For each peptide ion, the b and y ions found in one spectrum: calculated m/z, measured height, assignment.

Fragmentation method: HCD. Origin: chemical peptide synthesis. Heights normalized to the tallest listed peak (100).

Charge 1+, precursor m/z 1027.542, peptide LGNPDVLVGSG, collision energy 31
171.113 3 b2
220.093 3 y3
285.156 38 b3
319.161 4 y4
382.208 4 b4
432.245 4 y5
497.235 37 b5
531.314 3 y6
596.304 100 b6
709.388 64 b7
743.393 17 y8
808.456 27 b8
865.478 5 b9
952.510 2 b10

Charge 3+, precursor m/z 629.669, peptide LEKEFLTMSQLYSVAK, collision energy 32
147.113 34 y1
159.113 4 y3 2+
218.150 38 y2
243.134 21 b2
284.160 3 y5 2+
317.218 17 y3
340.703 2 y6 2+
371.229 7 b3
404.250 46 y4
431.239 6 b7 2+
448.248 2 y8 2+
496.760 4 b8 2+
500.271 16 b4
540.276 5 b9 2+
567.314 100 y5
620.834 3 y11 2+
647.340 20 b5
680.398 92 y6
760.424 23 b6
808.456 34 y7
822.937 15 y14 2+
861.472 39 b7
887.458 6 y15 2+
895.488 97 y8
992.512 8 b8
1026.529 20 y9
1079.544 5 b9
1127.577 10 y10
1207.603 5 b10
1240.661 2 y11

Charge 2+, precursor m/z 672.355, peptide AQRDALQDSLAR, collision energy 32
175.119 56 y1
200.103 15 b2
246.156 7 y2
356.204 12 b3
446.272 100 y4
449.723 6 b8 2+
471.231 21 b4
493.239 7 b9 2+
561.299 12 y5
655.352 21 b6
689.358 10 y6
783.411 7 b7
802.442 11 y7
873.479 34 y8
898.438 82 b8
985.470 13 b9
988.506 33 y9
1098.554 7 b10
1169.591 18 b11

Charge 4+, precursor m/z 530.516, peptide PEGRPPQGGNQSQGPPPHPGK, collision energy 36
147.113 11 y1
204.134 10 y2
227.103 22 b2
284.124 4 b3
301.187 76 y3
316.679 6 y6 2+
365.206 24 y7 2+
381.698 17 b7 2+
393.716 5 y8 2+
410.209 10 b8 2+
438.246 12 y4
438.720 26 b9 2+
440.225 23 b4
495.741 82 b10 2+
535.299 28 y5
559.771 56 b11 2+
603.286 18 b12 2+
632.352 100 y6
658.317 5 b20 3+
695.827 14 b14 2+
729.404 53 y7
762.389 16 b7
786.426 77 y8
819.411 4 b8
876.432 10 b9
914.484 4 y9
990.475 11 b10
1001.516 4 y10

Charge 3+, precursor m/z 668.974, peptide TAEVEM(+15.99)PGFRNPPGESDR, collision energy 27
173.092 59 b2
175.119 9 y1
302.135 39 b3
377.178 3 y3
379.177 8 y7 2+
401.203 8 b4
514.249 5 y9 2+
530.246 3 b5
563.242 2 y5
587.784 2 y10 2+
616.294 5 y11 2+
660.295 9 y6
664.821 91 y12 2+
677.281 3 b6
738.338 32 y13 2+
757.348 9 y7
802.860 81 y14 2+
852.394 75 y15 2+
871.390 3 y8
916.915 100 y16 2+
952.434 8 y17 2+
1248.568 1 b11

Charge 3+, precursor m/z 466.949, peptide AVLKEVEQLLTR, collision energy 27
171.113 44 b2
175.119 11 y1
195.129 3 y3 2+
251.671 4 y4 2+
276.167 34 y2
284.197 4 b3
315.700 2 y5 2+
385.226 6 b7 2+
389.251 95 y3
412.292 2 b4
449.256 4 b8 2+
502.335 75 y4
505.798 1 b9 2+
541.334 8 b5
558.325 30 y9 2+
614.867 100 y10 2+
630.393 37 y5
640.403 20 b6
664.401 7 y11 2+
759.436 12 y6
769.445 27 b7
858.504 10 y7
897.504 23 b8
987.547 25 y8
1010.588 4 b9

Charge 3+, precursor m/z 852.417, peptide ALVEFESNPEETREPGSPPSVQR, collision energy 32
175.119 11 y1
185.128 100 b2
284.197 32 b3
293.669 1 y5 2+
303.178 2 y2
342.195 12 y6 2+
402.246 1 y3
413.239 15 b4
462.749 2 y9 2+
489.278 2 y4
560.308 4 b5
586.331 5 y5
605.320 5 y11 2+
655.844 23 y12 2+
683.383 16 y6
689.350 2 b6
720.365 10 y13 2+
770.416 2 y7
776.383 1 b7
784.887 4 y14 2+
827.437 3 y8
833.413 87 y15 2+
890.425 24 b8
924.490 18 y9
933.951 60 y17 2+
998.472 45 y18 2+
1053.532 3 y10
1072.006 64 y19 2+
1136.527 53 y20 2+
1186.062 19 y21 2+

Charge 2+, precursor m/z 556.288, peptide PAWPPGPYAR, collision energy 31
169.097 22 b2
175.119 3 y1
330.677 8 y6 2+
355.176 19 b3
379.203 54 y7 2+
452.229 5 b4
472.243 5 y8 2+
506.272 1 y4
563.294 5 y5
660.346 39 y6
757.399 100 y7
943.478 10 y8
1014.516 7 y9

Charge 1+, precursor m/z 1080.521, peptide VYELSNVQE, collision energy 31
263.139 68 b2
276.119 35 y2
375.187 9 y3
392.182 100 b3
489.230 5 y4
505.266 27 b4
592.298 10 b5
706.341 28 b6
805.409 43 b7

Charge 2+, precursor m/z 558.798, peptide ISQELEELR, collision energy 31
175.119 19 y1
201.123 41 b2
288.203 25 y2
329.182 19 b3
330.190 11 y5 2+
417.246 29 y3
458.225 11 b4
458.740 13 y7 2+
546.288 51 y4
571.309 2 b5
659.372 51 y5
788.415 70 y6
916.473 100 y7

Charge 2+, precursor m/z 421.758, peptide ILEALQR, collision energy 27
175.119 4 y1
227.175 17 b2
303.178 3 y2
356.218 2 b3
365.216 2 y6 2+
416.262 5 y3
487.299 24 y4
616.341 100 y5
729.425 34 y6

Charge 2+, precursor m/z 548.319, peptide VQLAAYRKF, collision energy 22
166.086 7 y1
228.134 81 b2
294.181 3 y2
341.218 26 b3
412.255 9 b4
434.756 16 y7 2+
450.282 3 y3
465.780 8 b8 2+
483.293 2 b5
498.785 25 y8 2+
613.346 12 y4
646.356 2 b6
684.383 28 y5
755.420 55 y6
868.504 100 y7
996.562 2 y8